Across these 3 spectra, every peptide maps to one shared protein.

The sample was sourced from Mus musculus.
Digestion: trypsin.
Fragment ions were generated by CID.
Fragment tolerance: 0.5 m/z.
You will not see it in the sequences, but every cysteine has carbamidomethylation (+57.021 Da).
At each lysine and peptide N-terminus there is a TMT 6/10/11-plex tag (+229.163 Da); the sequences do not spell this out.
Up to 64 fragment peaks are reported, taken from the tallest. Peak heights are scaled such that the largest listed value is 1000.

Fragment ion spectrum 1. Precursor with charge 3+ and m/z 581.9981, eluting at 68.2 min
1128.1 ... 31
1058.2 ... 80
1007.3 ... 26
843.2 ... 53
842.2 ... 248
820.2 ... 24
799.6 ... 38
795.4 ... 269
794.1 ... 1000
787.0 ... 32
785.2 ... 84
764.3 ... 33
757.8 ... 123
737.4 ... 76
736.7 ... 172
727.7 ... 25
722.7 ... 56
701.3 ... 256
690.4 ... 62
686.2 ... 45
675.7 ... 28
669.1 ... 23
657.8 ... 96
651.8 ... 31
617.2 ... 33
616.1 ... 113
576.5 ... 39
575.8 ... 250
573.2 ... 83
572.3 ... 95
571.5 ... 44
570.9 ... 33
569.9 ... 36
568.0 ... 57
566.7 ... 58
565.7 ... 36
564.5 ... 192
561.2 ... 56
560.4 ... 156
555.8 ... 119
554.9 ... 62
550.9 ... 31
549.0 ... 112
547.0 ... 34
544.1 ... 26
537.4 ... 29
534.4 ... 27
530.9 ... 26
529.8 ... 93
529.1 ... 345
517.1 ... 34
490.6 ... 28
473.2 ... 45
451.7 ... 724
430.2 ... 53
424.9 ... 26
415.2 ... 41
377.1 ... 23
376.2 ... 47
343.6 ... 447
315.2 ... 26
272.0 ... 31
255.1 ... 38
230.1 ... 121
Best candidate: LSWPESEGKPR
Probability: 99%
Other possibilities: none
Marked peaks:
mz,ion
272.0,y2 +PR
686.2,y4 +GK
343.6,y4^2
451.7,y6^2 +SE
564.5,y8^2 +PE
657.8,y9^2 +W
701.3,y10^2 +S
430.2,b2 +LS
616.1,b3 +W
842.2,b5 +PE
1058.2,b7 +SE
529.8,b7^2
736.7,b9^2 +GK
785.2,b10^2 +P
555.8,y8-H2O^2
549.0,b8-H2O^2
575.8,precursor-H2O^3
617.2,b3 M+1
843.2,b5 M+1

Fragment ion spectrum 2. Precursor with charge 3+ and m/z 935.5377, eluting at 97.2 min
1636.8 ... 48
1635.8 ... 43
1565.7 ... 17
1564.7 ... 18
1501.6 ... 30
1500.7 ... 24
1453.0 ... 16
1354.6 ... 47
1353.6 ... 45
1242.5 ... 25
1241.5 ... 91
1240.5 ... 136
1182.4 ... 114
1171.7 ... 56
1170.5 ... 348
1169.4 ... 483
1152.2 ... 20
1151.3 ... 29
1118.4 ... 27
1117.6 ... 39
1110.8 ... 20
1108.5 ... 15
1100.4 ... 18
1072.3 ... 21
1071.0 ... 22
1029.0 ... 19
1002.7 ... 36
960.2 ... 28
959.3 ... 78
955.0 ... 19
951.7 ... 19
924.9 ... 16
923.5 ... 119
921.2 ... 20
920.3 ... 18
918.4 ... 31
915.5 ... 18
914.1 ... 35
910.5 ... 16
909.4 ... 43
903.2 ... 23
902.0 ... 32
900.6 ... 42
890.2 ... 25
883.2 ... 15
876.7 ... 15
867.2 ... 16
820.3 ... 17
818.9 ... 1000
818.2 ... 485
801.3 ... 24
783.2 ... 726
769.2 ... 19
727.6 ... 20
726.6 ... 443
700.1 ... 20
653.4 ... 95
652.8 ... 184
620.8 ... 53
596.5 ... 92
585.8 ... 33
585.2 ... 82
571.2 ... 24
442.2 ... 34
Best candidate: AKYEQLLFLAPLGTTEEPLGR
Probability: 99%
Other possibilities: none
Marked peaks:
mz,ion
442.2,y4
571.2,y5 +E
700.1,y6 +E
801.3,y7 +T
959.3,y9 +GT
1072.3,y10 +L
1169.4,y11 +P
585.2,y11^2
1240.5,y12 +A
620.8,y12^2
1353.6,y13 +L
1500.7,y14 +F
596.5,b6^2
652.8,b7^2 +L
726.6,b8^2 +F
1635.8,b10 +LA
818.9,b10^2
923.5,b12^2 +PL
1002.7,b14^2 +GT
1117.6,b16^2 +TE
1182.4,b17^2 +E
783.2,b9^2 or y7-H2O
960.2,y9 M+1
1170.5,y11 M+1
1241.5,y12 M+1
1354.6,y13 M+1
1636.8,b10 M+1

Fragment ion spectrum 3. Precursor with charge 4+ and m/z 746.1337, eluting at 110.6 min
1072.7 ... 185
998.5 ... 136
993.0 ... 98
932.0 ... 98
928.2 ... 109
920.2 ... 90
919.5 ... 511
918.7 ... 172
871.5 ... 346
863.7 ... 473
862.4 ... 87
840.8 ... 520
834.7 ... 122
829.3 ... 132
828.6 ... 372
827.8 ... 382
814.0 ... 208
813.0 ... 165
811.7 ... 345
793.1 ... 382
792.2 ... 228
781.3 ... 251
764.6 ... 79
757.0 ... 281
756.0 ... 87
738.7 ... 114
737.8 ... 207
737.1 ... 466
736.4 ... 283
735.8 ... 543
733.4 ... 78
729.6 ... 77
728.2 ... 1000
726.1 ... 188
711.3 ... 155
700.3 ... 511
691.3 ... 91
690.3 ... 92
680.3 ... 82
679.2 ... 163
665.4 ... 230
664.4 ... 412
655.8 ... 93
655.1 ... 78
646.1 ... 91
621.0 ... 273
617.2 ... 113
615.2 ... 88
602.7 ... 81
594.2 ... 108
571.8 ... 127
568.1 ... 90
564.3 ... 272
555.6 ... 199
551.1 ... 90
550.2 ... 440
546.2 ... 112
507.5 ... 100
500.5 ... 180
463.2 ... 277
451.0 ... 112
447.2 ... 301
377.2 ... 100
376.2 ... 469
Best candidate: DAWVQAIESQILASLQCCESSK
Probability: 99%
Other possibilities: none
Marked peaks:
mz,ion
376.2,y1 +K
463.2,y2 +S
550.2,y3 +S
679.2,y4 +E
564.3,y7^2 +QCC
664.4,y9^2 +SL
735.8,b11^2
827.8,b13^2 +LA
871.5,b14^2 +S
928.2,b15^2 +L
377.2,y1 M+1
551.1,y3 M+1
680.3,y4 M+1

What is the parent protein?
Arf-GAP with GTPase, ANK repeat and PH domain-containing protein 2 (Agap2, Q3UHD9).

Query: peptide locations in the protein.
LSWPESEGKPR (210-220), DAWVQAIESQILASLQCCESSK (893-914), AKYEQLLFLAPLGTTEEPLGR (1030-1050).

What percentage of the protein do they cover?
Sequence coverage is 5% (54 of 1186 residues).